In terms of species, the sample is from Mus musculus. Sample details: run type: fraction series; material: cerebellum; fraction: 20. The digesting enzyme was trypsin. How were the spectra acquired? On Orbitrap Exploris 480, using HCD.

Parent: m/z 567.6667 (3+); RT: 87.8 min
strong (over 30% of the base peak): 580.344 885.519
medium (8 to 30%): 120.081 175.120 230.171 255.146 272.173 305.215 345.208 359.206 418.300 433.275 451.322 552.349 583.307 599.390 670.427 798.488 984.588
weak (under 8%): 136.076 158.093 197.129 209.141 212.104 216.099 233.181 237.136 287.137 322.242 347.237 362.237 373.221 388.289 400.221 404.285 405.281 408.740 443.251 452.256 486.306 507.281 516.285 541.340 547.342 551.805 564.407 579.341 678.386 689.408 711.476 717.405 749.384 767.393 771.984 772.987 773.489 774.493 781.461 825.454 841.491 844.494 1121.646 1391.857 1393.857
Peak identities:
y1 +R	175.120
y2 +P	272.173
y3 +T	373.221
y4 +L	486.306
y5 +I	599.390
y6 +A	670.427
y7 +Q	798.488
y8 +S	885.519
y9 +V	984.588
y10 +H	1121.646
b1 +[TMTpro]-G	362.237
b2 +A	433.275
b3 +F	580.344
b4 +H	717.405
b4++	359.206
b5++ +V	408.740
b6++ +S	452.256
b7++ +Q	516.285
b8++ +A	551.805
y1-NH3	158.093
y2-NH3	255.146
y7-NH3	781.461
b6-H2O++	443.251
b7-H2O++	507.281
a2	405.281
a3	552.349
a4	689.408
HV-CO internal	209.141
SQ internal	216.099
HV internal	237.136
SQA internal	287.137
SQAI internal	400.221
immonium F	120.081
tag ion	305.215
Best hit: [TMTpro]-GAFHVSQAILTPR
Confidence: 0.99
Alternative assignments: nothing close
Calculated mass: 1699.9694 Da; Precursor error: +5.2 ppm; Explained intensity: 72%; Bonds covered: 12 of 12; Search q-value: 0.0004; Residues the ladder does not order: none